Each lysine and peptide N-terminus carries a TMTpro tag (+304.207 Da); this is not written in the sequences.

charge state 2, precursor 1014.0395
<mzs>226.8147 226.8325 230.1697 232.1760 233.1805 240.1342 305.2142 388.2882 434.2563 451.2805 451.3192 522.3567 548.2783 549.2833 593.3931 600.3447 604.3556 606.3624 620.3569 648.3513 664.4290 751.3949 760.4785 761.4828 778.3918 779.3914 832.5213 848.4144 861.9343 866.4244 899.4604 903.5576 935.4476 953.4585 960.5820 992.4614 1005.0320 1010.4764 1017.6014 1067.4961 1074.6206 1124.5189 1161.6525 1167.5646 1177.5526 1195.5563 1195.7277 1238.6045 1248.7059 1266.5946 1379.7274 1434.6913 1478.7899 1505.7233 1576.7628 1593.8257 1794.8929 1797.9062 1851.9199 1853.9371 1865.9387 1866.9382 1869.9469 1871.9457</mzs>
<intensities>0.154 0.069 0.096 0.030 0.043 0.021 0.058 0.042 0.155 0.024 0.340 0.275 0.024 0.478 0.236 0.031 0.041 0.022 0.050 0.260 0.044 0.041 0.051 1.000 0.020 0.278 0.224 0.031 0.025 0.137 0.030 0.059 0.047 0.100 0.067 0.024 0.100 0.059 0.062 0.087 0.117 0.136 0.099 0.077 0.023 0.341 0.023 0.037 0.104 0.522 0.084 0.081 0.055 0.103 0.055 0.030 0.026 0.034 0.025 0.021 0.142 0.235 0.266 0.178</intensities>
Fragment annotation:
y1 +K: 451.3192
y2 +A: 522.3567
y3 +A: 593.3931
y4 +A: 664.4290
y5 +P: 761.4828
y6 +A: 832.5213
y7 +A: 903.5576
y8 +G: 960.5820
y9 +G: 1017.6014
y10 +G: 1074.6206
y11 +S: 1161.6525
y13 +MS: 1379.7274
y14 +V: 1478.7899
y15 +D: 1593.8257
b1 +E: 434.2563
b2 +D: 549.2833
b3 +V: 648.3513
b4 +M: 779.3914
b5 +S: 866.4244
b6 +S: 953.4585
b7 +G: 1010.4764
b8 +G: 1067.4961
b9 +G: 1124.5189
b10 +A: 1195.5563
b11 +A: 1266.5946
b13 +PA: 1434.6913
b14 +A: 1505.7233
b15 +A: 1576.7628
b5-H2O: 848.4144
b6-H2O: 935.4476
b7-H2O: 992.4614
b10-H2O: 1177.5526
a3: 620.3569
a4: 751.3949
a10: 1167.5646
a11: 1238.6045
precursor-H2O++: 1005.0320
AAP internal: 240.1342
whole tag: 305.2142
ID: EDVMSSGGGAAPAAAK - secure, 99%
Calculated monoisotopic mass: 2026.0650 Da; Error: -0.3 ppm; Explained intensity: 77%; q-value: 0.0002; Protein match: Dihydrolipoamide acetyltransferase component of pyruvate dehydrogenase complex (pdhC, Q6MPR6); Taxon: Bdellovibrio bacteriovorus; Residues whose order the peaks leave open: none

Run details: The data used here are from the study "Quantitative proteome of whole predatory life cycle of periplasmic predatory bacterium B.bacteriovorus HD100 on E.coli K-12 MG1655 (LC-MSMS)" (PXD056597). Source species: Bdellovibrio bacteriovorus HD100. The sample: strain: HD100 and K-12 MG1655; material: cell pellet; genotype: wild type; medium: Ca/HEPES buffer. Protein digestion was performed with trypsin. Acquisition instrument: Orbitrap Fusion Lumos.